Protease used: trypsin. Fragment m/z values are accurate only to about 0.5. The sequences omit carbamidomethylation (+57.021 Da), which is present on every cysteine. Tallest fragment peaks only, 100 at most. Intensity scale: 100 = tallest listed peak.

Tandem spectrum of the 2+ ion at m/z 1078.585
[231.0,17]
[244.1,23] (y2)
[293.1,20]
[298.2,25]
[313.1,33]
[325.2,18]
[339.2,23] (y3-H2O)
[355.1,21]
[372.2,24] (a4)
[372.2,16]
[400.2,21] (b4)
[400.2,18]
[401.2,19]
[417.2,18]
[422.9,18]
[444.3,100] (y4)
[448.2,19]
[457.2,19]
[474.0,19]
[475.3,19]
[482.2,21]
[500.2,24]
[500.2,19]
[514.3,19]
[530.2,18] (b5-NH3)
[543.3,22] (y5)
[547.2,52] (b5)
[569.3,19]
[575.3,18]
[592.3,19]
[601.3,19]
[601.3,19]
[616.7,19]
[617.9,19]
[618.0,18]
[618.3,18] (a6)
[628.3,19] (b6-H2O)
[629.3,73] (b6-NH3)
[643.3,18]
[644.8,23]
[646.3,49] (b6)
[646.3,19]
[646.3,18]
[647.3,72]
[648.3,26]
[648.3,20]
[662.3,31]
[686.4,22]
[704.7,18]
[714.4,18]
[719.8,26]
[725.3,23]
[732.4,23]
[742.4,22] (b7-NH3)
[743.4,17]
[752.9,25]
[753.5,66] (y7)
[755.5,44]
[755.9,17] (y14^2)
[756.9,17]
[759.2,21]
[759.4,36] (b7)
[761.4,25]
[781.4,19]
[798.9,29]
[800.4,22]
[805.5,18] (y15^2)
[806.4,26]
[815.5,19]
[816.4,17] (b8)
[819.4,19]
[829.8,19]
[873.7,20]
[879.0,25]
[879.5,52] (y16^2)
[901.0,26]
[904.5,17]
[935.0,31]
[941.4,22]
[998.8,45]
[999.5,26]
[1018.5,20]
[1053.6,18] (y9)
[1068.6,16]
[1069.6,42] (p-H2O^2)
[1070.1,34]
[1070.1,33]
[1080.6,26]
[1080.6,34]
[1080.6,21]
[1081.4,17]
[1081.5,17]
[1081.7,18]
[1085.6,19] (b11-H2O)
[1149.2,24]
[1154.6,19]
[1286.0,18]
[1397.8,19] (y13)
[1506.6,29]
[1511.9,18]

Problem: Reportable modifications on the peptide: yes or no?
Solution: No reportable modification.

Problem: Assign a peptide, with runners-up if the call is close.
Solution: {"ADNVFVIGSSIYHPLVSLPK": "99%"}

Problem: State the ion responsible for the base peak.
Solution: The m/z 444.3 peak is y4, meaning the last 4 residues (SLPK), charge 1+.

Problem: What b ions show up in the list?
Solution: b4, b5, b6, b7 and b8.

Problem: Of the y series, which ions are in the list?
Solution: y2, y4, y5, y7, y9, y13, y14, y15 and y16.